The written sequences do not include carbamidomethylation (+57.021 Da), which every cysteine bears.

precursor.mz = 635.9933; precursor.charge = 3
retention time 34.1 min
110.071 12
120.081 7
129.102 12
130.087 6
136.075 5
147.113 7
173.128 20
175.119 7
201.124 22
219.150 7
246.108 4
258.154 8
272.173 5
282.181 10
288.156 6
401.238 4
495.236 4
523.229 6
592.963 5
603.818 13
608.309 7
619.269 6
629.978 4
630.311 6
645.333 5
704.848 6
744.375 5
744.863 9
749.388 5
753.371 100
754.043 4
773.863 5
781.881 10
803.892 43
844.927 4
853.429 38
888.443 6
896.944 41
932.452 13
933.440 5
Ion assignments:
| m/z | ion |
|---|---|
| 753.371 | y13²⁺ |
| 803.892 | y14²⁺ |
| 896.944 | y16²⁺ |
| 853.429 | y15²⁺ |
| 201.124 | b2 |
| 173.128 | a2 |
| 932.452 | y8-NH3 |
| 603.818 | y10²⁺ |
| 282.181 | b3-H2O |
| 744.863 | y13-NH3²⁺ |
| 258.154 | int RT |
| 175.119 | y1 |
| 704.848 | y12²⁺ |
| 630.311 | p-NH3³⁺ |
| 888.443 | y16-NH3²⁺ |
| 288.156 | int SVT |
| 272.173 | y2 |
| 749.388 | y6 |
| 744.375 | y13-H2O²⁺ |
| 136.075 | imm. Y |
| 844.927 | y15-NH3²⁺ |
| 401.238 | b4 |
Rank 1: LSVTPSDRTAELNSYPR (99%)
Modifications: none | Formula: C81H132N24O29 | Precursor mass error: -0.6 ppm | Share of listed intensity explained: 76% | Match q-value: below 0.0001 | Measured neutral mass: 1904.958 Da | Order not fixed by the main ion series: S6-D7, R8-E11, L12-Y15

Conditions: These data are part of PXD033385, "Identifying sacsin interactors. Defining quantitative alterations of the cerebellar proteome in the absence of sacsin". The study covers Homo sapiens and Mus musculus. Sample conditions: strain: C57BL/6; material: cerebellum; genotype: Sacs knockout; extract: whole tissue lysate (8 M urea); method: Orbitrap Exploris 480. Digestion was done with trypsin. Ion dissociation was performed by HCD.